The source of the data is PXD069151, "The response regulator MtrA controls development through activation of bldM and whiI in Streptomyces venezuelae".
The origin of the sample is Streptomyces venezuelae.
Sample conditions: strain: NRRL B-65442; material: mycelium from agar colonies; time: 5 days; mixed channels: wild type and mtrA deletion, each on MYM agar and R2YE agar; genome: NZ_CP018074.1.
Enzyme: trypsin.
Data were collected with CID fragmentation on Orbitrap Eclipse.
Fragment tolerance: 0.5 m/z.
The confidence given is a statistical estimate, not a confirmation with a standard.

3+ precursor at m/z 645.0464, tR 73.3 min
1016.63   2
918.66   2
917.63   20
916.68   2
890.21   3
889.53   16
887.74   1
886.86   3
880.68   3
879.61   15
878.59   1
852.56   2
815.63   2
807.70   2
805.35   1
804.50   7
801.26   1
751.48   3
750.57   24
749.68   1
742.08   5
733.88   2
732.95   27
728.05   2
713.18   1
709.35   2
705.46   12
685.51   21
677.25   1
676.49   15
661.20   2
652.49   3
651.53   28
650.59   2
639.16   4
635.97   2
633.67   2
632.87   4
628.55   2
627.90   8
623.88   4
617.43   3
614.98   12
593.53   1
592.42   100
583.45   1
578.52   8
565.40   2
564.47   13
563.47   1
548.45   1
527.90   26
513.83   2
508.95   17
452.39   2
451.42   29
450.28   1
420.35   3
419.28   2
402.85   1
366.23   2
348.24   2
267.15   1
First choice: (tmtpro)-EGVDVLHEVSLK(tmtpro), probability 99%
Molecular formula: C74[13C]14H147N17[15N]4O26 | Calculated mass: 1932.1177 Da | Precursor error: -0.2 ppm | Bonds covered: 8 of 11 | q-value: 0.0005 | From protein: Multidrug ABC transporter ATP-binding protein (DEJ46_34375, A0A5P2AZW8) | Position in protein: 367-378 | Species: Streptomyces venezuelae
Fragment ions:
1016.63   2 "y6"
918.66   2 "b6 isotope"
917.63   20 "b6"
916.68   2 "?"
890.21   3 "?"
889.53   16 "?"
887.74   1 "?"
886.86   3 "?"
880.68   3 "y5 isotope"
879.61   15 "y5"
878.59   1 "?"
852.56   2 "?"
815.63   2 "?"
807.70   2 "?"
805.35   1 "b5 isotope"
804.50   7 "b5"
801.26   1 "?"
751.48   3 "y4 isotope"
750.57   24 "y4"
749.68   1 "?"
742.08   5 "?"
733.88   2 "?"
732.95   27 "b11-18^2"
728.05   2 "?"
713.18   1 "?"
709.35   2 "?"
705.46   12 "b4"
685.51   21 "b10^2"
677.25   1 "?"
676.49   15 "b10-18^2"
661.20   2 "?"
652.49   3 "y3 isotope"
651.53   28 "y3"
650.59   2 "?"
639.16   4 "precursor-18^3"
635.97   2 "?"
633.67   2 "?"
632.87   4 "b9-18^2"
628.55   2 "?"
627.90   8 "?"
623.88   4 "?"
617.43   3 "?"
614.98   12 "y8^2"
593.53   1 "?"
592.42   100 "b8^2"
583.45   1 "?"
578.52   8 "?"
565.40   2 "y2 isotope"
564.47   13 "y2"
563.47   1 "?"
548.45   1 "?"
527.90   26 "b7^2"
513.83   2 "?"
508.95   17 "y6^2"
452.39   2 "y1 isotope"
451.42   29 "y1"
450.28   1 "?"
420.35   3 "?"
419.28   2 "?"
402.85   1 "?"
366.23   2 "?"
348.24   2 "?"
267.15   1 "?"